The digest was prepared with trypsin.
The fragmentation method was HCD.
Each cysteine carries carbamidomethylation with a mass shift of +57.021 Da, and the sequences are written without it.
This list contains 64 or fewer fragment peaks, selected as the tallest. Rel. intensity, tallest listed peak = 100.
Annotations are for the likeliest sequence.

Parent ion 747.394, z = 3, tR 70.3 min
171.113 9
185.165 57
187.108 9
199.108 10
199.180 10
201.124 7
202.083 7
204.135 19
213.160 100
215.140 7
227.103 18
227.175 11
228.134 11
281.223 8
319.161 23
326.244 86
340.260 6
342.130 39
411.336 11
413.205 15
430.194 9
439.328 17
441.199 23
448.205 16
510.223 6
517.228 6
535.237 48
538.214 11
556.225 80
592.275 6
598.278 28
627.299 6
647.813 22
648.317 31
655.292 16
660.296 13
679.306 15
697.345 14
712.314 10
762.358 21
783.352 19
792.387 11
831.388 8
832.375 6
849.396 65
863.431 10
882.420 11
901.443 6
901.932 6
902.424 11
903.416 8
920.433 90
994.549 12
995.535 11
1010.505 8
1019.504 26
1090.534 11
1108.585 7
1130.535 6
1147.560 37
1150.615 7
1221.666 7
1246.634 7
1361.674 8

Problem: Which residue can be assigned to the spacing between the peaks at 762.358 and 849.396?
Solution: Gap of 87.038 observed, consistent with residue mass 87.032 for serine (S).

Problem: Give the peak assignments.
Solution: y(2)+ +GK = 204.135, y(3)+ +D = 319.161, y(4)+ +E = 448.205, y(5)+ +S = 535.237, y(6)+ +L = 648.317, y(7)+ +N = 762.358, y(8)+ +S = 849.396, y(9)+ +A = 920.433, y(10)+ +V = 1019.504, y(11)+ +A = 1090.534, y(12)+ +G = 1147.560, y(13)+ +V = 1246.634, b(2)+ +VI = 213.160, b(3)+ +L = 326.244, b(4)+ +L = 439.328, b(9)+ = 994.549, b(12)+ +VGA = 1221.666, y(2)-NH3+ = 187.108, y(4)-H2O+ = 430.194, y(5)-H2O+ = 517.228, y(8)-H2O+ = 831.388, y(8)-NH3+ = 832.375, y(9)-H2O+ = 902.424, y(9)-NH3+ = 903.416, y(12)-NH3+ = 1130.535, a(2)+ = 185.165, a(4)+ = 411.336, internal-AV = 171.113, internal-PE-CO = 199.108, internal-IL-CO = 199.180, internal-LS = 201.124, internal-SN = 202.083, internal-PE = 227.103, internal-IL = 227.175, internal-NL = 228.134, internal-ILL = 340.260, internal-PED = 342.130, internal-PEDV = 441.199, internal-PEDVD = 556.225, internal-PEDVDV = 655.292

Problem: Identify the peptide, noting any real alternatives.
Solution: VILLPEDVDVGAVASNLSEDGK
Conf.: 99%
Competing matches: -

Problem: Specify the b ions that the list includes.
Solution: b2, b3, b4, b9 and b12.

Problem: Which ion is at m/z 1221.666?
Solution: The peak at m/z 1221.666 belongs to b(12)+, i.e. the first 12 residues (VILLPEDVDVGA), charge 1+.

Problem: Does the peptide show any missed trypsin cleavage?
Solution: No missed cleavages.